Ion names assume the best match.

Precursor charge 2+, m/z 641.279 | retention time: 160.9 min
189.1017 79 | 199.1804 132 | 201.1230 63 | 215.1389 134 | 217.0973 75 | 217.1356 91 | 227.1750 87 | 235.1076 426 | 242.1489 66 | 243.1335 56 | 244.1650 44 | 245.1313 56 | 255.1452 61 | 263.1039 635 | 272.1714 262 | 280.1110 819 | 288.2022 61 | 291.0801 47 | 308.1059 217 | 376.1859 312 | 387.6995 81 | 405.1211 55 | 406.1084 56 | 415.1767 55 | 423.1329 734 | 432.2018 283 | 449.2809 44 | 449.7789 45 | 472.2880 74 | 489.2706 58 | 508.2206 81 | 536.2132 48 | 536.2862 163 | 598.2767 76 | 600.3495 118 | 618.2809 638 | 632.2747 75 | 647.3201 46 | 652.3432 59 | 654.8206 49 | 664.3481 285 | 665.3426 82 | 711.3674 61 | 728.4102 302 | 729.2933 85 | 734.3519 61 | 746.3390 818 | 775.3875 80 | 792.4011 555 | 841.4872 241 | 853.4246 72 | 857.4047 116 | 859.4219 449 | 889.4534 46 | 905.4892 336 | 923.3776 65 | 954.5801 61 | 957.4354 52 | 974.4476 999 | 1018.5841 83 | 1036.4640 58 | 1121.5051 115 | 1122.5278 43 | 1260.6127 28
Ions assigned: 272.1714 [y(2) +PR], 432.2018 [y(3) +C[Carbamidomethyl]], 618.2809 [y(4) +W], 746.3390 [y(5) +Q], 859.4219 [y(6) +I], 974.4476 [y(7) +D], 308.1059 [b(2) +C[Carbamidomethyl]F], 423.1329 [b(3) +D], 536.2132 [b(4) +I], 255.1452 [y(2)-NH3], 415.1767 [y(3)-NH3], 405.1211 [b(3)-H2O], 280.1110 [a(2)], 508.2206 [a(4)], 632.2747 [precursor-H2O²⁺], 235.1076 [FD-CO internal], 242.1489 [IQ internal], 263.1039 [FD internal], 376.1859 [FDI internal]
Assignment: C[Carbamidomethyl]FDIQWC[Carbamidomethyl]PR - 99%
Formula: C56H80N16O15S2
Calculated monoisotopic mass: 1280.5430 Da
Cleavages seen: 6 of 8
From protein: Protein transport protein Sec31A (SEC31A, O94979)
Position in protein: 306-314
Protein's organism: Homo sapiens
Order taken from the database: C1-F2, P8-R9

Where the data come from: Material from Homo sapiens was analysed. The sample: material: cell lysate tryptic digest; method: 1D RP UHPLC-MS/MS, 360 min gradient. Note that fragmentation was by HCD.